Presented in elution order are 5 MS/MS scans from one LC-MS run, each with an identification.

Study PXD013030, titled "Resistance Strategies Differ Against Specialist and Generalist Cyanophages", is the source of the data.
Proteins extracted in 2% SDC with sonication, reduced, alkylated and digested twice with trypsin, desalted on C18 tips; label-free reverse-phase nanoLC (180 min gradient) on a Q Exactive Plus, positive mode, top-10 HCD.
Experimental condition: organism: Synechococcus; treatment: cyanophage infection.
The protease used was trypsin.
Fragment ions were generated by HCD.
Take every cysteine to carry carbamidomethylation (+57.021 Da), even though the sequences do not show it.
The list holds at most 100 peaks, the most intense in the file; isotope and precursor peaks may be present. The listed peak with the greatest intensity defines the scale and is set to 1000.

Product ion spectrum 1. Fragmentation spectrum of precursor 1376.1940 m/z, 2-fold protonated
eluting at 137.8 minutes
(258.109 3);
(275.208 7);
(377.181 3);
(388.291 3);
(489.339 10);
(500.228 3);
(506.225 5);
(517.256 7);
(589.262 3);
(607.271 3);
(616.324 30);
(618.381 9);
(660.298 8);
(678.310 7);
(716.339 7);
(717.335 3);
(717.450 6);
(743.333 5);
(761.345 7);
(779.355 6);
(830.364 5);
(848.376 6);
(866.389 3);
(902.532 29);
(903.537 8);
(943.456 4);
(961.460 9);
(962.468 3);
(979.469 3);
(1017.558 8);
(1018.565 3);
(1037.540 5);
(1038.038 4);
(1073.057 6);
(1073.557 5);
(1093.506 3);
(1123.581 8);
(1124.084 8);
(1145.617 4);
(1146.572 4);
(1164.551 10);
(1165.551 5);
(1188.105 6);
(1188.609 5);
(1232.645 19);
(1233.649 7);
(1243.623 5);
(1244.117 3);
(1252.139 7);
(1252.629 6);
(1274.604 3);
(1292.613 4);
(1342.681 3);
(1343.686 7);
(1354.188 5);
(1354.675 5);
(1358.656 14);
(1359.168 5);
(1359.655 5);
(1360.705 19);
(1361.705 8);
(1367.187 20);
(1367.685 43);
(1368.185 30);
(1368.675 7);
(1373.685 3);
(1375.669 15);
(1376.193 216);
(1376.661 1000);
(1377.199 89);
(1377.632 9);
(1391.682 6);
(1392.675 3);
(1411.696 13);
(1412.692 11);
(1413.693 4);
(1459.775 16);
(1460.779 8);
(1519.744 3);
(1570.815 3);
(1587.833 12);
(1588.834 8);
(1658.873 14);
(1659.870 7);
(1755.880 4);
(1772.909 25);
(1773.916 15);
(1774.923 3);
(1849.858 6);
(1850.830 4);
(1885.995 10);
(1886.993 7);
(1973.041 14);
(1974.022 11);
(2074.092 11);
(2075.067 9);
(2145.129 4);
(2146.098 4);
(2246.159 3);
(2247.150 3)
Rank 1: TFQETATSLNAQVQSQDGQVETLKK
P(correct): 99%
Runners-up: nothing close
Intensity explained: 39%
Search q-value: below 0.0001
Measured neutral mass: 2750.373 Da
Fragment ions: 275.208 (y2); 388.291 (y3); 489.339 (y4); 618.381 (y5); 717.450 (y6); 902.532 (y8); 1017.558 (y9); 1145.617 (y10); 1232.645 (y11); 1360.705 (y12); 1459.775 (y13); 1587.833 (y14); 1658.873 (y15); 1772.909 (y16); 1885.995 (y17); 1973.041 (y18); 2074.092 (y19); 1037.540 (y19^2+); 2145.129 (y20); 1073.057 (y20^2+); 2246.159 (y21); 1123.581 (y21^2+); 1188.105 (y22^2+); 1252.139 (y23^2+); 377.181 (b3); 506.225 (b4); 607.271 (b5); 678.310 (b6); 779.355 (b7); 866.389 (b8); 979.469 (b9); 1093.506 (b10); 1164.551 (b11); 1292.613 (b12); 1391.682 (b13); 1519.744 (b14); 1849.858 (b17); 1342.681 (y12-H2O); 1343.686 (y12-NH3); 1570.815 (y14-NH3); 1755.880 (y16-NH3); 1243.623 (y23-NH3^2+); 589.262 (b5-H2O); 660.298 (b6-H2O); 761.345 (b7-H2O); 848.376 (b8-H2O); 961.460 (b9-H2O); 1274.604 (b12-H2O); 1367.187 (p-H2O^2+); 1367.685 (p-NH3^2+); 1376.193 (p^2+); 258.109 (int. QE); 903.537 (y8 isotope); 962.468 (b9-H2O isotope); 1018.565 (y9 isotope); 1038.038 (y19^2+ isotope); 1073.557 (y20^2+ isotope); 1124.084 (y21^2+ isotope); 1165.551 (b11 isotope); 1188.609 (y22^2+ isotope); 1233.649 (y11 isotope); 1244.117 (y23-NH3^2+ isotope); 1361.705 (y12 isotope); 1368.185 (p-NH3^2+ isotope); 1368.675 (p-NH3^2+ 2nd isotope); 1392.675 (b13 isotope); 1460.779 (y13 isotope); 1588.834 (y14 isotope); 1659.870 (y15 isotope); 1773.916 (y16 isotope); 1774.923 (y16 2nd isotope); 1886.993 (y17 isotope); 2247.150 (y21 isotope)

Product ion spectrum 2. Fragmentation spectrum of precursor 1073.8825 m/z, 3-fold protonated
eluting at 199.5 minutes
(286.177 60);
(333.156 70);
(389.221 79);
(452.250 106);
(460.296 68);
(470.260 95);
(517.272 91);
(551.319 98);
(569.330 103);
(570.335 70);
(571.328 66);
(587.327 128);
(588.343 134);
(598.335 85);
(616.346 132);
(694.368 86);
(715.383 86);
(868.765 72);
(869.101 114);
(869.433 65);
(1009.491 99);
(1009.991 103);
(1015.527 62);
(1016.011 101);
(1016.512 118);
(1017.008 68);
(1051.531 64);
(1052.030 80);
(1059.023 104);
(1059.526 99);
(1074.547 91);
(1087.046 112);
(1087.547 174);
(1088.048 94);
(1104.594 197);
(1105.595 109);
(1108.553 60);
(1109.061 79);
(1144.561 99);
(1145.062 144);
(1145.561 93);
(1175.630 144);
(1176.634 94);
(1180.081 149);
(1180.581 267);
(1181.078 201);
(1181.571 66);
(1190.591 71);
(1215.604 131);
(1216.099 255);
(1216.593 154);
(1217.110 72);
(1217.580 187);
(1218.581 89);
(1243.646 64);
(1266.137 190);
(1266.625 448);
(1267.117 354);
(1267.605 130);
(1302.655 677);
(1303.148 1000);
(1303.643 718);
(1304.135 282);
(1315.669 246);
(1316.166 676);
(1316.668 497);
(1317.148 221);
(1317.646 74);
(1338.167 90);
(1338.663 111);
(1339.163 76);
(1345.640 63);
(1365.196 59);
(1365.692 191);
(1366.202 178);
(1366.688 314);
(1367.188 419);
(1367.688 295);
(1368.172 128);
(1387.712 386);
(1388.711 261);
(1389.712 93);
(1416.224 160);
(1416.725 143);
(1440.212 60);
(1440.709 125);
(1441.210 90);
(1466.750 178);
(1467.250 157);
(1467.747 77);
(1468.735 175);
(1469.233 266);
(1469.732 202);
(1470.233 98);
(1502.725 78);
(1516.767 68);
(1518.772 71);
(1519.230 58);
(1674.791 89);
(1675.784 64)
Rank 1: LAVGFGAPQYVVSQKGDDPDAPELAFEASLK
P(correct): 99%
Runners-up: nothing close
Intensity explained: 34%
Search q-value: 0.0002
Measured neutral mass: 3218.626 Da
Fragment ions: 1104.594 (y10); 1175.630 (y11); 1387.712 (y13); 1674.791 (y16); 1009.491 (y19^2+); 1059.023 (y20^2+); 1108.553 (y21^2+); 1302.655 (y24^2+); 1338.167 (y25^2+); 1440.212 (y27^2+); 616.346 (b7); 598.335 (b7-H2O); 286.177 (int. VVS); 333.156 (int. GFGA); 1009.991 (y19^2+ isotope); 1059.526 (y20^2+ isotope); 1105.595 (y10 isotope); 1109.061 (y21^2+ isotope); 1176.634 (y11 isotope); 1303.148 (y24^2+ isotope); 1303.643 (y24^2+ 2nd isotope); 1304.135 (y24^2+ 3rd isotope); 1338.663 (y25^2+ isotope); 1339.163 (y25^2+ 2nd isotope); 1388.711 (y13 isotope); 1389.712 (y13 2nd isotope); 1440.709 (y27^2+ isotope); 1441.210 (y27^2+ 2nd isotope); 1675.784 (y16 isotope)

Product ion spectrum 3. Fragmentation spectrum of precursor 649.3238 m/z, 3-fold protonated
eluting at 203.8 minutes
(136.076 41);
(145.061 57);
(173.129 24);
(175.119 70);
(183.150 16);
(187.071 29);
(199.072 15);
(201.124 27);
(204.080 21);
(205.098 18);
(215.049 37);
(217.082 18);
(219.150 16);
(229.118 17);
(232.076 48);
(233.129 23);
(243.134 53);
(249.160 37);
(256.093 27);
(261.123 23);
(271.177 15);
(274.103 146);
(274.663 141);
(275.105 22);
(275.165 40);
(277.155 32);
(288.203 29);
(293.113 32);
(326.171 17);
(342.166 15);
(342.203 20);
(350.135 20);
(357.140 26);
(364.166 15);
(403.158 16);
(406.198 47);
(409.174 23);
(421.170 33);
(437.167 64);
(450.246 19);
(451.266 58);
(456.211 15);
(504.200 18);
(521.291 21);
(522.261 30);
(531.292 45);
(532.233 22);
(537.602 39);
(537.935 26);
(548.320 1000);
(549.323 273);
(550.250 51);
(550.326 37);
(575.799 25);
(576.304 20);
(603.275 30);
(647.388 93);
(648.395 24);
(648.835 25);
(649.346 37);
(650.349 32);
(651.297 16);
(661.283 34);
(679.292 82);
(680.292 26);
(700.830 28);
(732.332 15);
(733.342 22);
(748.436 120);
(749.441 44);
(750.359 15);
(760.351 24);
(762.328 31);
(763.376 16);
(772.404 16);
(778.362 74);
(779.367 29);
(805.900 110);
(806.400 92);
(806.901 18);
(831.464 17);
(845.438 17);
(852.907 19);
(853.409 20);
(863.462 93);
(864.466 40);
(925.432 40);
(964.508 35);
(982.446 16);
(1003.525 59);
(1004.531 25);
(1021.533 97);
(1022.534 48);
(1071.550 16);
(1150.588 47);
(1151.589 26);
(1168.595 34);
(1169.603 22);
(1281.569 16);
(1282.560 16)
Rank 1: SGEYLEVFGTDTVPYLR
P(correct): 99%
Runners-up: nothing close
Intensity explained: 79%
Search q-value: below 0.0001
Measured neutral mass: 1944.950 Da
Fragment ions: 175.119 (y1); 288.203 (y2); 451.266 (y3); 548.320 (y4); 274.663 (y4^2+); 647.388 (y5); 748.436 (y6); 863.462 (y7); 964.508 (y8); 1021.533 (y9); 1168.595 (y10); 145.061 (b2); 274.103 (b3); 437.167 (b4); 550.250 (b5); 679.292 (b6); 778.362 (b7); 925.432 (b8); 982.446 (b9); 271.177 (y2-NH3); 531.292 (y4-NH3); 1003.525 (y9-H2O); 1150.588 (y10-H2O); 575.799 (y10-H2O^2+); 256.093 (b3-H2O); 661.283 (b6-H2O); 760.351 (b7-H2O); 1281.569 (b12-H2O); 409.174 (a4); 651.297 (a6); 173.129 (int. TV-CO); 187.071 (int. GE); 199.072 (int. TD-H2O); 201.124 (int. TV); 205.098 (int. FG); 217.082 (int. TD); 229.118 (int. EV); 233.129 (int. PY-CO); 243.134 (int. LE); 249.160 (int. YL-CO); 261.123 (int. PY); 277.155 (int. YL); 293.113 (int. EY); 342.203 (int. LEV); 350.135 (int. GEY); 406.198 (int. EYL); 421.170 (int. FGTD); 136.076 (imm(Y)); 275.105 (b3 isotope); 275.165 (y4^2+ isotope); 549.323 (y4 isotope); 550.326 (y4 2nd isotope); 576.304 (y10-H2O^2+ isotope); 648.395 (y5 isotope); 680.292 (b6 isotope); 749.441 (y6 isotope); 779.367 (b7 isotope); 864.466 (y7 isotope); 1004.531 (y9-H2O isotope); 1022.534 (y9 isotope); 1151.589 (y10-H2O isotope); 1169.603 (y10 isotope)

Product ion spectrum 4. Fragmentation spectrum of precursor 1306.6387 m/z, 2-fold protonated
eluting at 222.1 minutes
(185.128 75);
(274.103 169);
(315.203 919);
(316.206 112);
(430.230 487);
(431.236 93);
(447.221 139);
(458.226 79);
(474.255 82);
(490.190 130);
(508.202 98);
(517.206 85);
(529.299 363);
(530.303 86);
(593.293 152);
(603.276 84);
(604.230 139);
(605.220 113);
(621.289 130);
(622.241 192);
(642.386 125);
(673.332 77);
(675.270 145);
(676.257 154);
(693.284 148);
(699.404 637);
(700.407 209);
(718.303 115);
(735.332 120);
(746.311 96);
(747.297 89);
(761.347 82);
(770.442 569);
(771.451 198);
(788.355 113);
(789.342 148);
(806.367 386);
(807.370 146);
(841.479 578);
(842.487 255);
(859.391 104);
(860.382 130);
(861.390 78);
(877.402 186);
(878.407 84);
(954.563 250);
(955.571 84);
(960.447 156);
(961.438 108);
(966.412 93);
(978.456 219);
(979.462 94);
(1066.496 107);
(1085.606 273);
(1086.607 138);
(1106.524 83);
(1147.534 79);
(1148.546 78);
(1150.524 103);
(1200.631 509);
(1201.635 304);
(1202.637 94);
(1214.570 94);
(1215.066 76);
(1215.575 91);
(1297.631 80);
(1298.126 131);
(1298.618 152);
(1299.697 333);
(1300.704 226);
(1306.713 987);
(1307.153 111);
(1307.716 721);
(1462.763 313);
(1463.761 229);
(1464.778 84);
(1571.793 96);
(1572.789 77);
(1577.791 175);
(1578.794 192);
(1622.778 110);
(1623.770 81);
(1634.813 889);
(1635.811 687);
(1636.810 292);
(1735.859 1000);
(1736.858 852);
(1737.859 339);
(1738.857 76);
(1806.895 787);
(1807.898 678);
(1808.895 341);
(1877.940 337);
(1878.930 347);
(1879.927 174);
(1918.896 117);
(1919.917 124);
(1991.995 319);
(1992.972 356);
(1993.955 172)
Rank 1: AISEGYNAATGDYVDMLAAGIVDPAK
P(correct): 99%
Runners-up: nothing close
Intensity explained: 76%
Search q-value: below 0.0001
Measured neutral mass: 2611.263 Da
Fragment ions: 315.203 (y3); 430.230 (y4); 529.299 (y5); 642.386 (y6); 699.404 (y7); 770.442 (y8); 841.479 (y9); 954.563 (y10); 1085.606 (y11); 1200.631 (y12); 1299.697 (y13); 1462.763 (y14); 1577.791 (y15); 1634.813 (y16); 1735.859 (y17); 1806.895 (y18); 1877.940 (y19); 1214.570 (y24^2+); 185.128 (b2); 458.226 (b5); 621.289 (b6); 735.332 (b7); 806.367 (b8); 877.402 (b9); 978.456 (b10); 603.276 (b6-H2O); 718.303 (b7-NH3); 788.355 (b8-H2O); 789.342 (b8-NH3); 859.391 (b9-H2O); 860.382 (b9-NH3); 960.447 (b10-H2O); 593.293 (a6); 1297.631 (p-H2O^2+); 274.103 (int. SEG); 316.206 (y3 isotope); 431.236 (y4 isotope); 530.303 (y5 isotope); 700.407 (y7 isotope); 771.451 (y8 isotope); 807.370 (b8 isotope); 842.487 (y9 isotope); 861.390 (b9-NH3 isotope); 878.407 (b9 isotope); 955.571 (y10 isotope); 979.462 (b10 isotope); 1086.607 (y11 isotope); 1201.635 (y12 isotope); 1202.637 (y12 2nd isotope); 1215.066 (y24^2+ isotope); 1215.575 (y24^2+ 2nd isotope); 1298.126 (p-H2O^2+ isotope); 1298.618 (p-H2O^2+ 2nd isotope); 1300.704 (y13 isotope); 1463.761 (y14 isotope); 1578.794 (y15 isotope); 1635.811 (y16 isotope); 1636.810 (y16 2nd isotope); 1736.858 (y17 isotope); 1737.859 (y17 2nd isotope); 1738.857 (y17 3rd isotope); 1807.898 (y18 isotope); 1808.895 (y18 2nd isotope); 1878.930 (y19 isotope); 1879.927 (y19 2nd isotope)

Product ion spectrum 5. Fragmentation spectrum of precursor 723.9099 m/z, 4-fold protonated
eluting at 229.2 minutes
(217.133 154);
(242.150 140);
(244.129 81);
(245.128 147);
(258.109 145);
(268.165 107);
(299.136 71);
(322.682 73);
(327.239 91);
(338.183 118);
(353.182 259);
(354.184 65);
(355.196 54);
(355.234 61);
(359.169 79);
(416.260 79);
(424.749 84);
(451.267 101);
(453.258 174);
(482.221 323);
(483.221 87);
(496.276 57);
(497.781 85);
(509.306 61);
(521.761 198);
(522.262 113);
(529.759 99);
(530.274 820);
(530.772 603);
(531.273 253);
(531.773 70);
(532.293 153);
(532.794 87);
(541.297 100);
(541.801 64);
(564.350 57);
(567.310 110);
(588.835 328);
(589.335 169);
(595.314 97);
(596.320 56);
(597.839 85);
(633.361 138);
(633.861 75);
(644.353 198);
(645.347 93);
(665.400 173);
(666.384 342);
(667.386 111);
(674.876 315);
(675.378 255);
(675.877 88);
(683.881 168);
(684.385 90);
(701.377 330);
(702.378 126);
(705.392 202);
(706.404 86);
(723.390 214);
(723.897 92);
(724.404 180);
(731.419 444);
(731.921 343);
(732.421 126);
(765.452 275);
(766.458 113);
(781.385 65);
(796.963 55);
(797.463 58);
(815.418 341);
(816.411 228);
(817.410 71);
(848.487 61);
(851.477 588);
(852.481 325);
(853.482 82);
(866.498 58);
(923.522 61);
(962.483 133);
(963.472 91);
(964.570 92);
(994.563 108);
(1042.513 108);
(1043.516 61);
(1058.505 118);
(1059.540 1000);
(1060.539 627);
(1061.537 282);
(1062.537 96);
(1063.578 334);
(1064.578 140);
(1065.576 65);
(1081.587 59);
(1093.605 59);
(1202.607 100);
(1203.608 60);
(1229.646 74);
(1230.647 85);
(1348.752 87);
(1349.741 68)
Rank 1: VPADVLAVTGASIATLLAGIPFNGPMAAVR
P(correct): 98%
Runners-up: nothing close
Intensity explained: 52%
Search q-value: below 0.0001
Measured neutral mass: 2891.610 Da
Fragment ions: 416.260 (y4); 644.353 (y6); 322.682 (y6^2+); 701.377 (y7); 815.418 (y8); 962.483 (y9); 1059.540 (y10); 530.274 (y10^2+); 1229.646 (y12); 1348.752 (y28^2+); 674.876 (y28^4+); 268.165 (b3); 666.384 (b7); 765.452 (b8); 866.498 (b9); 923.522 (b10); 994.563 (b11); 1081.587 (b12); 1042.513 (y10-NH3); 521.761 (y10-NH3^2+); 848.487 (b9-H2O); 1063.578 (b12-H2O); 217.133 (int. PF-CO); 242.150 (int. LAG); 245.128 (int. PF); 355.234 (int. LLAG); 359.169 (int. PFN); 496.276 (int. PADVL); 567.310 (int. PADVLA); 522.262 (y10-NH3^2+ isotope); 530.772 (y10^2+ isotope); 531.273 (y10^2+ 2nd isotope); 531.773 (y10^2+ 3rd isotope); 667.386 (b7 isotope); 702.378 (y7 isotope); 766.458 (b8 isotope); 1043.516 (y10-NH3 isotope); 1060.539 (y10 isotope); 1061.537 (y10 2nd isotope); 1062.537 (y10 3rd isotope); 1064.578 (b12-H2O isotope); 1065.576 (b12-H2O 2nd isotope); 1230.647 (y12 isotope)